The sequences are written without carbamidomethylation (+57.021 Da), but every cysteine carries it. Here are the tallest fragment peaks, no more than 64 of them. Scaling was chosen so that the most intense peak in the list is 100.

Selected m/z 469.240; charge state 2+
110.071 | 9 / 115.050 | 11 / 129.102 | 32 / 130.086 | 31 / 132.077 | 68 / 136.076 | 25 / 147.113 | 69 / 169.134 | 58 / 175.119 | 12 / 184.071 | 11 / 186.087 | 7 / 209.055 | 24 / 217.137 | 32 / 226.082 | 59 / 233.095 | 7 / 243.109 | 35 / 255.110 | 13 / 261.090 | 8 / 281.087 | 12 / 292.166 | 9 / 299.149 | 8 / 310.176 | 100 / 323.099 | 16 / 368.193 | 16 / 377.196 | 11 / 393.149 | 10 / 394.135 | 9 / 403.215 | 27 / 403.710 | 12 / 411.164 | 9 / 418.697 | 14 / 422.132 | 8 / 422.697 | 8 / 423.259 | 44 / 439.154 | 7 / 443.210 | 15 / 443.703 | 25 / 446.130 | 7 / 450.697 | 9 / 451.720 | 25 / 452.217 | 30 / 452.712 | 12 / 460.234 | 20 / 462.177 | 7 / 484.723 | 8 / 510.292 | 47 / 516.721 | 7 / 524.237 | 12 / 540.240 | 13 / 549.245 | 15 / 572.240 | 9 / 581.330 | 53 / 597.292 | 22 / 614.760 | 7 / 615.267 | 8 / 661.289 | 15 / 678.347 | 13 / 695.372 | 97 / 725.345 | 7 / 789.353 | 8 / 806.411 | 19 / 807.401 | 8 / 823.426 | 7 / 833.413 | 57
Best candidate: NQNASLYK
How sure: firm, 99%
Next best: none close
Modified residues: none; Monoisotopic mass: 936.4665 Da; Matched intensity: 50%; Backbone bonds with an ion: 7 of 7; Measured neutral mass: 936.465 Da
What each peak is: 310.176 y2, 695.372 y6, 147.113 y1, 226.082 b2-NH3, 581.330 y5, 510.292 y4, 423.259 y3, 243.109 b2, 129.102 y1-H2O, 130.086 y1-NH3, 403.215 y7-H2O++, 136.076 imm Y, 460.234 parent-H2O++, 806.411 y7-NH3, 678.347 y6-NH3, 411.164 b4-NH3, 292.166 y2-H2O, 186.087 NA internal, 823.426 y7

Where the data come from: How were the ions fragmented? By HCD. Origin: chemical peptide synthesis.